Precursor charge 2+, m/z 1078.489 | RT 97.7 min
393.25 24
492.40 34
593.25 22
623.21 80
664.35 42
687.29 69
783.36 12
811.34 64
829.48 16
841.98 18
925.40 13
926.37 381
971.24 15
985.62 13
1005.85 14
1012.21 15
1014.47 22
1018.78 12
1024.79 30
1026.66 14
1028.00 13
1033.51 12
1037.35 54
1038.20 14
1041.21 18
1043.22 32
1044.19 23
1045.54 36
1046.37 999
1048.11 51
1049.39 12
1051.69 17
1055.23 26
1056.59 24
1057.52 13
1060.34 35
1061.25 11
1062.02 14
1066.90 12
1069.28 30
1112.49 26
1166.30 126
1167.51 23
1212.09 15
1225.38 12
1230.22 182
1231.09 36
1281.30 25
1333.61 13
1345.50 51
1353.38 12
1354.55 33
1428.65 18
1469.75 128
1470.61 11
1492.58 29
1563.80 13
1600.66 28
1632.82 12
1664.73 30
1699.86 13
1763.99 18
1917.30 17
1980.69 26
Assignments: 393.25: b(1), 492.40: b(2), 593.25: b(3), 664.35: b(4), 687.29: y(5), 811.34: b(5), 926.37: b(6), 1112.49: b(8), 1230.22: y(10), 1231.09: y(10)+i, 1345.50: y(11), 1354.55: b(10), 1469.75: b(11), 1470.61: b(11)+i, 1492.58: y(12), 1664.73: y(14)
Assignment: [TMT6plex]-YVTAFN[Deamidated]GELEDYM[Oxidation]SDR 98%
Molecular formula: C91[13C]4H139N20[15N]O34S; Explained intensity: 36%; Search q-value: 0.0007; Protein: DNA repair protein XRCC1 (XRCC1, P18887); Residues: 565-580; Species: Homo sapiens; Observed mass: 2154.963 Da; Order taken from the database: G7-E8, L9-E10, Y12-R16

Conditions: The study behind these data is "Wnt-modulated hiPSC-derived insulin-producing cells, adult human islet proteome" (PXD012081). Sampled organism(s): Homo sapiens. Experimental condition: run type: fraction series; material: hiPSC-derived pancreatic endocrine cells and adult pancreatic islets (mixed in TMT pool); extract: basic pH reversed-phase peptide fraction. Proteins were cut into peptides with trypsin. For these measurements the instrument was Orbitrap Fusion and fragmentation was done by CID. Fragment tolerance: 0.5 m/z.